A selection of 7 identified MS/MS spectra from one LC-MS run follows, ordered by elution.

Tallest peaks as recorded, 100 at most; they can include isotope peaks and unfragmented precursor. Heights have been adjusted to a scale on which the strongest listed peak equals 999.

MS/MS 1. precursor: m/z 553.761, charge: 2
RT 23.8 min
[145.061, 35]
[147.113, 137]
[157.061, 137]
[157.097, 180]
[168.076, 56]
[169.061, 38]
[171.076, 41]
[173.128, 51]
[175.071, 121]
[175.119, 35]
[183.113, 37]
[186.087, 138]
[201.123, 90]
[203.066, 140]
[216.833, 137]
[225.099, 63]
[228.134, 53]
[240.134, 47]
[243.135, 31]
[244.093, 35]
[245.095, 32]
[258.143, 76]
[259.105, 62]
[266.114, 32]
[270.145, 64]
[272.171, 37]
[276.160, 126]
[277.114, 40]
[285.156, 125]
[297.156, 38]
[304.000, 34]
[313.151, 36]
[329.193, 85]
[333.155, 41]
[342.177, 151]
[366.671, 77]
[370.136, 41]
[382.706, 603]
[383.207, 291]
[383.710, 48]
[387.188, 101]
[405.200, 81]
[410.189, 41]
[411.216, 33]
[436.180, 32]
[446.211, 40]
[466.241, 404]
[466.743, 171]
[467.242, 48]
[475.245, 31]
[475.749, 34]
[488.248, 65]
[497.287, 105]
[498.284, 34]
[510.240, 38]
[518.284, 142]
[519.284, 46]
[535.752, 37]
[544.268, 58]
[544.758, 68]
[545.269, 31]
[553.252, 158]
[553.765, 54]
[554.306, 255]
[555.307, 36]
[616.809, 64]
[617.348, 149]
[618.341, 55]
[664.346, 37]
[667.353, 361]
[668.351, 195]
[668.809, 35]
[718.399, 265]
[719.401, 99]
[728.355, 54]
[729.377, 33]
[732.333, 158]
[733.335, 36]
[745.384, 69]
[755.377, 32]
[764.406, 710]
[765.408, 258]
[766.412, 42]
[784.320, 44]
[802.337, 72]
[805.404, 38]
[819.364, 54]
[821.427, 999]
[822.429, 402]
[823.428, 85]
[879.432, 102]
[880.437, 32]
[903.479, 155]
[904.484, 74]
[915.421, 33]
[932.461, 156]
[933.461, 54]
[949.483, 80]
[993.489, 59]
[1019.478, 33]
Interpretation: SSLSPM(+15.99)PDTR
Reliability: probable
Alternatives: none found
Molecular formula: C44H75N13O18S | Matched intensity: 11% | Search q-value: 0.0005 | From protein: Sialoadhesin (SIGLEC1, E1BGL8) | Residues: 533-542
Interpreted peaks: b2-H2O at 157.061 | b2 at 175.071 | y1 at 175.119 | b3-H2O at 270.145 | y6++ at 366.671 | y7++ at 410.189 | y4 at 488.248 | y9++ at 510.240 | p-H2O++ at 544.758 | y6 at 732.333 | y6 isotope at 733.335 | y7-NH3 at 802.337 | y7 at 819.364 | y8-NH3 at 915.421 | y8 at 932.461 | y8 isotope at 933.461 | y9 at 1019.478

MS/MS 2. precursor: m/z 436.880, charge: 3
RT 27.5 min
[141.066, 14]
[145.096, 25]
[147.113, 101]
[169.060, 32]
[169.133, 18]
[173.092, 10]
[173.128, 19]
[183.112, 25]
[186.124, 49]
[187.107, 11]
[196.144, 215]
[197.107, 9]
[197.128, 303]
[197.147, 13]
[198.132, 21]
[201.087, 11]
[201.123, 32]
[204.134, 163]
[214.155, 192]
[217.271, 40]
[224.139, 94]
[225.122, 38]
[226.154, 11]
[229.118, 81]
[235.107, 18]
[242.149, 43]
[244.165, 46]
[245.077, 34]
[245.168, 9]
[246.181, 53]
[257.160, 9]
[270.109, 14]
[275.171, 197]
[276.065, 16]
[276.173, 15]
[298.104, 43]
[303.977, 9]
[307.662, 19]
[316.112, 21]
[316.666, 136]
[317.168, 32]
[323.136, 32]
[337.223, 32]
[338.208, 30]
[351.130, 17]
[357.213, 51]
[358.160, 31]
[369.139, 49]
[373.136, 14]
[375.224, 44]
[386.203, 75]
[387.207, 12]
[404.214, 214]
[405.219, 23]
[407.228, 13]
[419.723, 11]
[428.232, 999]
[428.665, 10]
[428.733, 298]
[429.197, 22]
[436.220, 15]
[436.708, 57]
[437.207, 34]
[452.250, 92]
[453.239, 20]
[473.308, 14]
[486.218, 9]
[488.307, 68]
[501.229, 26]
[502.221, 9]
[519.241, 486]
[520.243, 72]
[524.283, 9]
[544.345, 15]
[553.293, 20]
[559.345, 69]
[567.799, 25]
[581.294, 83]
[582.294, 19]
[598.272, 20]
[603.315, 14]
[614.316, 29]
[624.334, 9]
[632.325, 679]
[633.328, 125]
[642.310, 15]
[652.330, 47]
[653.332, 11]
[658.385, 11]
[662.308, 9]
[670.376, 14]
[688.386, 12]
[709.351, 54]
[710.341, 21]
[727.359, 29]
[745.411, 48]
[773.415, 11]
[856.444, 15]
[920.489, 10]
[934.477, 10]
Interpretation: IC(+57.02)DFDNATKPK
Reliability: probable
Alternatives: none found
Molecular formula: C56H89N15O19S | Matched intensity: 4% | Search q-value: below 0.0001
Interpreted peaks: y1 at 147.113 | y2-H2O at 226.154 | y2 at 244.165 | y2 isotope at 245.168 | y4 at 473.308 | y5 at 544.345 | y10++ at 598.272 | y6 at 658.385 | y7 at 773.415 | y8 at 920.489
Further peaks fit a co-eluting peptide: EGEALEVK, 2+, precursor 437.73. Ions: y2 at 246.181 | b3 at 316.112 | y3 at 375.224 | y4 at 488.307 | y5 at 559.345 | y6 at 688.386 | y7 at 745.411

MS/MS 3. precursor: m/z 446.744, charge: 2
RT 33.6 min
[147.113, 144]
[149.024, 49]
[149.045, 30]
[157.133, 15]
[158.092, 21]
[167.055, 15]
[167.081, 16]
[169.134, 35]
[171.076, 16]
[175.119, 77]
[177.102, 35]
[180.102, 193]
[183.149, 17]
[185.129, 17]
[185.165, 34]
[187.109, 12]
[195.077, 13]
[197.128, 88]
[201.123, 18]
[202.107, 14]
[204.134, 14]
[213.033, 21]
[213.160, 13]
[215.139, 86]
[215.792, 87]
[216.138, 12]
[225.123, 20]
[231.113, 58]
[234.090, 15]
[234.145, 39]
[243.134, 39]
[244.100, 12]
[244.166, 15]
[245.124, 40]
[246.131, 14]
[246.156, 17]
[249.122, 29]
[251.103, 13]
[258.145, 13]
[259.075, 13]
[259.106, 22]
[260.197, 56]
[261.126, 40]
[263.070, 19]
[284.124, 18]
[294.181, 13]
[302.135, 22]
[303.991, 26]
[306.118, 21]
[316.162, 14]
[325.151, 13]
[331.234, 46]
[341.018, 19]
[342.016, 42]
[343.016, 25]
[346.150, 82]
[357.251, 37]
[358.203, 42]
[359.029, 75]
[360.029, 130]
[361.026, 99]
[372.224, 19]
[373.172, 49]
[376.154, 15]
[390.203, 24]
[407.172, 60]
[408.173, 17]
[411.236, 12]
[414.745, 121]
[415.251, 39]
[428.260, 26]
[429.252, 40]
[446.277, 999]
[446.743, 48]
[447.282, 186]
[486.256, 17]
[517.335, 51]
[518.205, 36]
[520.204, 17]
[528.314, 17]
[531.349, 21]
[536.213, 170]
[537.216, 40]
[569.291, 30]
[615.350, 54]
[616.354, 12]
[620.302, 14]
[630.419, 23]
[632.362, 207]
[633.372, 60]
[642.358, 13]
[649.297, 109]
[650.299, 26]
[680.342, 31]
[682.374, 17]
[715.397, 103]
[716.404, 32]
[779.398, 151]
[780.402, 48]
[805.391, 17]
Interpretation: LM(+15.99)DSVALK
Reliability: confident
Alternatives: none found
Molecular formula: C38H69N9O13S | Matched intensity: 25% | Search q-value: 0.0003 | From protein: CXXC motif containing zinc binding protein (CZIB, Q32P66) | Residues: 48-55
Interpreted peaks: y1 at 147.113 | b2-CH4SO at 197.128 | y2 at 260.197 | b2 at 261.126 | y3 at 331.234 | y7-CH4SO++ at 358.203 | b3 at 376.154 | y7++ at 390.203 | p-CH4SO++ at 414.745 | p-CH4SO++ isotope at 415.251 | p++ at 446.743 | y5 at 517.335 | b6-CH4SO at 569.291 | y6 at 632.362 | b7-CH4SO at 682.374 | y7-CH4SO at 715.397 | y7-CH4SO isotope at 716.404 | y7 at 779.398 | y7 isotope at 780.402

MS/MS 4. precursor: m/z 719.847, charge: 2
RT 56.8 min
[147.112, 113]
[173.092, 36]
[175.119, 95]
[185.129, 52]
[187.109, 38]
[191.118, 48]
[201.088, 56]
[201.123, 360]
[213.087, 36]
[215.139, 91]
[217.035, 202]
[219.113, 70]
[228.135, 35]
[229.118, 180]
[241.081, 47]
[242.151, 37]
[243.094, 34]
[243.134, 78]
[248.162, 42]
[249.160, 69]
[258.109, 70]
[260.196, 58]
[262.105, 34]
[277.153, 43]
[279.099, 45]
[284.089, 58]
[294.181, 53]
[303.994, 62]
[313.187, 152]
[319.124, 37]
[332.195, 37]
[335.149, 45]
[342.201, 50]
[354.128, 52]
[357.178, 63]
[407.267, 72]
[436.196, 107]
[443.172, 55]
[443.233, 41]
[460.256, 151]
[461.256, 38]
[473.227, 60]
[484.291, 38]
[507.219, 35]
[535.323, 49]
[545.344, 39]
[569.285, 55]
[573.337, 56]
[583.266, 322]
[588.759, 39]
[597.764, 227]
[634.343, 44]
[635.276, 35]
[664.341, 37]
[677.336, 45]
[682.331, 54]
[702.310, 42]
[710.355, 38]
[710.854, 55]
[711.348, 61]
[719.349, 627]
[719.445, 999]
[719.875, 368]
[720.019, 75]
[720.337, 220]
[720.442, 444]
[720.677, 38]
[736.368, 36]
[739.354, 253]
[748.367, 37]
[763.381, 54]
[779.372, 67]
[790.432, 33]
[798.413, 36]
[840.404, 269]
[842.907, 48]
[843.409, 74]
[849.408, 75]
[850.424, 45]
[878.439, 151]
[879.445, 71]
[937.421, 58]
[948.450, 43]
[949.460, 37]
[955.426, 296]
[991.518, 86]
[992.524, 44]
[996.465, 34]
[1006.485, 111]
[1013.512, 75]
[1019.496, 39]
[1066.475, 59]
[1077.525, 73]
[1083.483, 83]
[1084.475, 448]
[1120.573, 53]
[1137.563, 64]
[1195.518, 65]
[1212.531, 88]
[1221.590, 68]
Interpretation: ELLSM(+15.99)TLQC(+57.02)AEK
Reliability: probable
Alternatives: none found
Molecular formula: C59H103N15O22S2 | Matched intensity: 7% | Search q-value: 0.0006 | From protein: WD repeat-containing protein 91 (WDR91, Q2HJE1) | Residues: 342-353
Interpreted peaks: y1 at 147.112 | a2 at 215.139 | b2 at 243.134 | y4 at 507.219 | y5 at 635.276 | p-H2O++ at 710.854 | p-NH3++ at 711.348 | y6 at 748.367 | y7 at 849.408 | y8 at 996.465 | y9-NH3 at 1066.475 | y9 at 1083.483
Further peaks fit a co-eluting peptide: DLQEDTGVFTC(+57.02)R, 2+, precursor 720.83. Ions: y1 at 175.119 | b2 at 229.118 | y2 at 335.149 | b3 at 357.178 | y3 at 436.196 | y4 at 583.266 | y5 at 682.331 | y6 at 739.354 | y7 at 840.404 | y8 at 955.426 | y9 at 1084.475 | y10 at 1212.531

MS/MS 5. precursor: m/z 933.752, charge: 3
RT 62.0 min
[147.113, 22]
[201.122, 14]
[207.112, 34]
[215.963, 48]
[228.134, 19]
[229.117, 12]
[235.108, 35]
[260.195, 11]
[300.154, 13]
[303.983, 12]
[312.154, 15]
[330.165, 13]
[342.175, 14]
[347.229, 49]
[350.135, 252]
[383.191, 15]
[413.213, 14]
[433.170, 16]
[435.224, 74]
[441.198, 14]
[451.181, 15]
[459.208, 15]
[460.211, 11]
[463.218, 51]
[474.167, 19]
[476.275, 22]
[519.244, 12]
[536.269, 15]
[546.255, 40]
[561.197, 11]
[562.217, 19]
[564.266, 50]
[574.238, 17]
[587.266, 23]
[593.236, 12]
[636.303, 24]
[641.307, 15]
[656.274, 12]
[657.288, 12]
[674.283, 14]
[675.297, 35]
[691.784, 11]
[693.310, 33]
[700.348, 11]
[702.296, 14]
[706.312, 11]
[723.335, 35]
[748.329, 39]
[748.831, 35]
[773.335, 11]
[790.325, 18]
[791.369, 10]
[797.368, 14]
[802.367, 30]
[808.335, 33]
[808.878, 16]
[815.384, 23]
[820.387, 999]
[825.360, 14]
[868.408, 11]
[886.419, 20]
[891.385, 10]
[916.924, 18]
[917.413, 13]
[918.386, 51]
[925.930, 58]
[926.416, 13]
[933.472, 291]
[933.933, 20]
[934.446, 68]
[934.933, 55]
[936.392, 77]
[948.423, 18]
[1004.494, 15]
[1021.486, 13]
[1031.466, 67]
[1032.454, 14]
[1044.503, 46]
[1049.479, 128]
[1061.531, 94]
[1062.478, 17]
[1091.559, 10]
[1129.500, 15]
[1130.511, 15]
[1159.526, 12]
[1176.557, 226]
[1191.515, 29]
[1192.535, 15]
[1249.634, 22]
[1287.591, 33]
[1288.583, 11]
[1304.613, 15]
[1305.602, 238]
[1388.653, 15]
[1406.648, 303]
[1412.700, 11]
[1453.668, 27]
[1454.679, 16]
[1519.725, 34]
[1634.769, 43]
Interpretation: SRESPSFGM(+15.99)GSENLIENGANLDESDK
Reliability: probable
Alternatives: none found
Molecular formula: C113H179N33O48S | Matched intensity: 7% | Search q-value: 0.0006 | From protein: LIM domain and actin binding 1 (LIMA1, A0A3Q1MSV9) | Residues: 719-744
Interpreted peaks: y1 at 147.113 | y11-H2O++ at 587.266 | y5 at 593.236 | b13++ at 691.784 | y13-H2O++ at 700.348 | b14++ at 748.329 | b14++ isotope at 748.831 | b7 at 791.369 | y7-H2O at 802.367 | b17-H2O++ at 917.413 | b17++ at 926.416 | y9 at 948.423 | y10 at 1062.478 | y11 at 1191.515 | y12-NH3 at 1287.591 | y12 at 1304.613

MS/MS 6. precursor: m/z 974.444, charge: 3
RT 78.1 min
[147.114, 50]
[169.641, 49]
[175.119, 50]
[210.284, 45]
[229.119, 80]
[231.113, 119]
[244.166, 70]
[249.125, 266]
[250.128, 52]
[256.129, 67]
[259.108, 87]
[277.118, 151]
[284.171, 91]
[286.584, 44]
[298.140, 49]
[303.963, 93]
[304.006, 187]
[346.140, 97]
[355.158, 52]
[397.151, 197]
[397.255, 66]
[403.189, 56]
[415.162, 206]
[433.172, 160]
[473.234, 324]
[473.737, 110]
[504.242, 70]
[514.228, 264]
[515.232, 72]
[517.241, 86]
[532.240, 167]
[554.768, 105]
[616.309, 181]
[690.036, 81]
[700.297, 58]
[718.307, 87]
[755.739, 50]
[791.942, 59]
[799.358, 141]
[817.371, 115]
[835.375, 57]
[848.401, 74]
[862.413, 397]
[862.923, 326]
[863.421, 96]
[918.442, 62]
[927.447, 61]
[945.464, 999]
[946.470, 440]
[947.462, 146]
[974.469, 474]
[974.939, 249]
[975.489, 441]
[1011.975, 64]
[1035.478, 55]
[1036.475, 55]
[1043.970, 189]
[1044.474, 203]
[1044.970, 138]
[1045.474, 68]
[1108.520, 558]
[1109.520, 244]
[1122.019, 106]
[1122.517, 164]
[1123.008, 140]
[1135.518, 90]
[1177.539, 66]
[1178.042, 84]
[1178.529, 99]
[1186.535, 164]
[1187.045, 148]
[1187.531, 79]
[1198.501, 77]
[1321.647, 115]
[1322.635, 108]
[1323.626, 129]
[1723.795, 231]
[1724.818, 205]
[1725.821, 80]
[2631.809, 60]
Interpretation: EFSSVEGVSM(+15.99)EPGTFNVYPC(+57.02)YQLHK
Reliability: confident
Alternatives: none found
Molecular formula: C130H189N31O42S2 | Matched intensity: 60% | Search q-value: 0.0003 | From protein: Collagen alpha-1(XIV) chain (COL14A1, E1BA17) | Residues: 1251-1275
Interpreted peaks: y1 at 147.114 | int VE at 229.119 | a2 at 249.125 | a2 isotope at 250.128 | int PGT at 256.129 | b2-H2O at 259.108 | b2 at 277.118 | y2 at 284.171 | b3-H2O at 346.140 | y3 at 397.255 | b4-H2O at 433.172 | y7++ at 473.234 | y7++ isotope at 473.737 | int PGTFN at 517.241 | b5-H2O at 532.240 | y8++ at 554.768 | int PGTFNV at 616.309 | b7-H2O at 718.307 | int PC(+57.02)YQLH at 799.358 | b8-H2O at 817.371 | b8 at 835.375 | y6 at 848.401 | y14++ at 862.413 | y15-NH3++ at 918.442 | y7 at 945.464 | y7 isotope at 946.470 | y17-CH4SO++ at 1011.975 | y17-NH3++ at 1035.478 | y17++ at 1043.970 | y17++ isotope at 1044.474 | y17++ 2nd isotope at 1044.970 | y17++ 3rd isotope at 1045.474 | y8 at 1108.520 | y8 isotope at 1109.520 | y19++ at 1122.019 | y19++ isotope at 1122.517 | y20-H2O++ at 1177.539 | y20-H2O++ isotope at 1178.042 | y20++ at 1186.535 | y20++ isotope at 1187.045 | b11 at 1198.501 | y10 at 1321.647 | y14 at 1723.795

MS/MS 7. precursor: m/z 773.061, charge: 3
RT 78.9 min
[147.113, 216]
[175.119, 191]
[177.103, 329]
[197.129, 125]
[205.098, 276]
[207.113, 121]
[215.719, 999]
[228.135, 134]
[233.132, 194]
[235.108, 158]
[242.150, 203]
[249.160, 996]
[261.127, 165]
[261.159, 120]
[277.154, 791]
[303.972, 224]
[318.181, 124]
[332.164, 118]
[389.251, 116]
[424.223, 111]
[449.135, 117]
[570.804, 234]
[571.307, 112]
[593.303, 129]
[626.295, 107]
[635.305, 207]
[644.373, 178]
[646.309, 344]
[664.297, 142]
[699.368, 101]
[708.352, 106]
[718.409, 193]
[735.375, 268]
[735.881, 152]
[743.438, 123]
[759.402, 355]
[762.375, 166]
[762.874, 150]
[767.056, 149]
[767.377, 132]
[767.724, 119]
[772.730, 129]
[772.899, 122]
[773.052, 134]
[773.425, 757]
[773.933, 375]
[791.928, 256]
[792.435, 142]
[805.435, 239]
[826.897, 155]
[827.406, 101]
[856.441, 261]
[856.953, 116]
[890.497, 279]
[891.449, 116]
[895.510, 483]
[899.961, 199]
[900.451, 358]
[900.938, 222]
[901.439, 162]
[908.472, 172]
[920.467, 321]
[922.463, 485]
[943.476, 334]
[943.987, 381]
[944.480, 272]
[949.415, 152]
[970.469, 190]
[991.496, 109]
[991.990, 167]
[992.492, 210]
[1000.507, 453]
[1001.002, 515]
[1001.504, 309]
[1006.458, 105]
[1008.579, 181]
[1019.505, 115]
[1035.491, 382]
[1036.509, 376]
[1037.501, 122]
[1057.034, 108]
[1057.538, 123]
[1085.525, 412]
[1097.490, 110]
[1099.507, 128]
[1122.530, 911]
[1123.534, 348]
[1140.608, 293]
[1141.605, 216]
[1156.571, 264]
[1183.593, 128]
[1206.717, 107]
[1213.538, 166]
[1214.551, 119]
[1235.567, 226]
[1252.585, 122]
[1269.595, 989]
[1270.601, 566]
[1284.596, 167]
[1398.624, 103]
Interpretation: GFLNSSELSELPAGPEREGSLK
Reliability: probable
Alternatives: none found
Molecular formula: C100H161N27O36 | Matched intensity: 23% | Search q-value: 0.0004 | From protein: Elongation factor Ts, mitochondrial (TSFM, P43896) | Residues: 175-196
Interpreted peaks: y1 at 147.113 | a2 at 177.103 | b2 at 205.098 | b3 at 318.181 | y11++ at 570.804 | y11++ isotope at 571.307 | y14++ at 735.375 | y14++ isotope at 735.881 | p-H2O+++ at 767.056 | p-NH3+++ at 767.377 | y15++ at 791.928 | y15++ isotope at 792.435 | y16++ at 856.441 | y17-NH3++ at 891.449 | y17++ at 899.961 | y18++ at 943.476 | y19-H2O++ at 991.496 | y19-NH3++ at 991.990 | y19-NH3++ isotope at 992.492 | y19++ at 1000.507 | y19++ isotope at 1001.002 | y19++ 2nd isotope at 1001.504 | y20++ at 1057.034 | y20++ isotope at 1057.538 | y11 at 1140.608 | y11 isotope at 1141.605
Further peaks fit a co-eluting peptide: SREYQLNDSAAYYLNDLER, 3+, precursor 774.03. Ions: y1 at 175.119 | y6 at 759.402 | y7 at 922.463 | b8 at 1006.458 | y8 at 1085.525 | b11 at 1235.567 | b12 at 1398.624

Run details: The material is from Bos taurus. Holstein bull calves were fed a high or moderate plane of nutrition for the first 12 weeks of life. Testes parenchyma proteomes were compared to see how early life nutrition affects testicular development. Testis tissue homogenized, digested with PreOmics iST kit; label-free DDA on Q Exactive HF-X with M-Class UPLC, C18 column, 85 min gradient. Recorded for this sample: material: testes parenchyma. The peptides come from proteins digested with trypsin. Tandem mass spectra were obtained by HCD.